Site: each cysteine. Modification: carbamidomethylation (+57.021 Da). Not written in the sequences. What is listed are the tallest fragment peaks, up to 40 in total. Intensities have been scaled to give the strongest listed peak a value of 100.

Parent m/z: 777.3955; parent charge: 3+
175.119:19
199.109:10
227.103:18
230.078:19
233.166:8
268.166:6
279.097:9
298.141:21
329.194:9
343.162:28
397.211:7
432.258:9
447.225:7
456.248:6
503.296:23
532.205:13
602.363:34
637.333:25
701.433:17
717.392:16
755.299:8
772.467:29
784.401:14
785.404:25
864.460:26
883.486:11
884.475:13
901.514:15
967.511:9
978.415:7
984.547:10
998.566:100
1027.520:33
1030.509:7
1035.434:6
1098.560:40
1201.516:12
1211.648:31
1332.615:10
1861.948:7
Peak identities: y1 175.119; int EP-CO 199.109; int EP 227.103; a2 233.166; int PEA 298.141; int PEAV 397.211; y4 432.258; b4 447.225; y5 503.296; int PDGFD 532.205; y6 602.363; y7 701.433; y8 772.467; y9 901.514; b9 978.415; y10 998.566; b12-H2O 1201.516; b13 1332.615
Best candidate: IFGEPDGFDGPSLPEAVVAVSAR (confidence 99%)
Calculated monoisotopic mass: 2329.1590 Da
Precursor mass error: +2.4 ppm
Protein match: D-lactate dehydrogenase (cytochrome) (SRIMR7_04535, A0ABY3YUR1)
Position in protein: 751-773
Taxon: Streptomyces rimosus

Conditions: The sample originates from Streptomyces rimosus subsp. rimosus. Sample conditions: material: cells. Protease: trypsin. MS/MS acquired on Q Exactive HF. Note that fragments of known charge are reported as if singly charged.